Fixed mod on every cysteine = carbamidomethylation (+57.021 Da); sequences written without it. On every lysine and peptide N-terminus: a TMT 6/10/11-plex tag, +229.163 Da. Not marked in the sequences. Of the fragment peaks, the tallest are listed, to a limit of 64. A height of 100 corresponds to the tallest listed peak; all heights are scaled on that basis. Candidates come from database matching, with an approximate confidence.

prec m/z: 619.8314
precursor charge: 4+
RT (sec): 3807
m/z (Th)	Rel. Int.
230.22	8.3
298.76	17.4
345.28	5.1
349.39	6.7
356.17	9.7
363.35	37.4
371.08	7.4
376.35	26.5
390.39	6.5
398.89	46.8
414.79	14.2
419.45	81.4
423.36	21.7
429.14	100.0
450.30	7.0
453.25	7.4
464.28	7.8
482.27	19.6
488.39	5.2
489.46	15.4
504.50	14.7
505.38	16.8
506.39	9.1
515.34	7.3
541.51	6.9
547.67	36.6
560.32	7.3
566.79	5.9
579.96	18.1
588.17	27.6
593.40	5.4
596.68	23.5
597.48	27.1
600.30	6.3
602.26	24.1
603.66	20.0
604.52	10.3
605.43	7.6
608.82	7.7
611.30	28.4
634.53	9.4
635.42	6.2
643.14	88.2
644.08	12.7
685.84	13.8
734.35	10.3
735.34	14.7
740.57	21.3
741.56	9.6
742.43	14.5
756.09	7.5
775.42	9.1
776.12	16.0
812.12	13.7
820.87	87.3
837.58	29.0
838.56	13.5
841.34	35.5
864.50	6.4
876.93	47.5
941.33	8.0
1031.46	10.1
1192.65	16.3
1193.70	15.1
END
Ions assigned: 643.14 b7++ or y5; 820.87 b10++; 419.45 y7++; 876.93 y13++; 398.89 b5++; 363.35 b4++; 547.67 b10+++; 841.34 y12++; 837.58 y7; 740.57 y6; 482.27 b2; 579.96 b11+++; 298.76 b3++; 1192.65 y10; 1193.70 y10 13C; 504.50 b9+++; 838.56 y7 13C; 741.56 y6 13C; 775.42 y11++; 941.33 y14++; 756.09 b9++; 371.08 y6++; 515.34 y4; 345.28 b1
Top hit: DHNEAMKPEEPPQNLLR, almost certain
Molecular formula: C101[13C]8H176N28[15N]2O33S; Calculated mass: 2475.2946 Da; Precursor mass error: +0.8 ppm; Intensity explained: 53%; Bond coverage: 11 of 16; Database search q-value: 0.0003; Species: Homo sapiens; Observed mass: 2475.296 Da; Stretches of unproven order: P8-E9, P12-Q13, N14-R17

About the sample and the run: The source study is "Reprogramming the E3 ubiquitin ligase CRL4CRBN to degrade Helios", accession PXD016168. Species sampled: Homo sapiens. Sample details: run type: fraction series; strain: Jurkat; material: cells; health: T-cell acute lymphoblastic leukemia cell line; time: 4 hours; tmt channels: vehicle (DMSO) x3, ALV1 1 µM, ALV2 1 µM; fraction: 13. Protease for the digest: trypsin. Measured on Orbitrap Fusion Lumos (CID). Expect fragment mass errors of up to 0.5 m/z.